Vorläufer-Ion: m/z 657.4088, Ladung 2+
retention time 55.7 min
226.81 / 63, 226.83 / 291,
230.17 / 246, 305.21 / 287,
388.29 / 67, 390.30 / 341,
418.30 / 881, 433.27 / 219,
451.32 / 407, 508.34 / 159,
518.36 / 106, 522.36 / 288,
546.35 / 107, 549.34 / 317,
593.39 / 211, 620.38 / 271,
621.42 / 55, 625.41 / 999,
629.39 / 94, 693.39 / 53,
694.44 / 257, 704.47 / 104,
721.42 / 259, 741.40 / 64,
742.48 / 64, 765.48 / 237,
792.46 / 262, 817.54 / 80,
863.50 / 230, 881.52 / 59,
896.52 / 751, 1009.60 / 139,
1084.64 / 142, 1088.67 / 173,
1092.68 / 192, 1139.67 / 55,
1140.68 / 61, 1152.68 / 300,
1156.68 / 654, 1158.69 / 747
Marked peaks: y1 (451.32); y2 (522.36); y3 (593.39); y4 (694.44); y5 (765.48); y6 (896.52); b1 (418.30); b2 (549.34); b3 (620.38); b4 (721.42); b5 (792.46); b6 (863.50); a1 (390.30); cleaved tag (305.21)
Best candidate: [TMTpro]-IMATAAK[TMTpro] (99%)
PTMs: a TMTpro tag on the N-terminus and a TMTpro tag on K7
Chemical formula: C46[13C]14H106N10[15N]4O15S
Calculated monoisotopic mass: 1312.8034 Da
Precursor mass error: -0.3 ppm
Share of listed intensity explained: 49%
Backbone bonds with an ion: 6 of 6
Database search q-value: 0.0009
Residues whose order the peaks leave open: none

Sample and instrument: The protease here was trypsin. The instrument used was Orbitrap Fusion Lumos.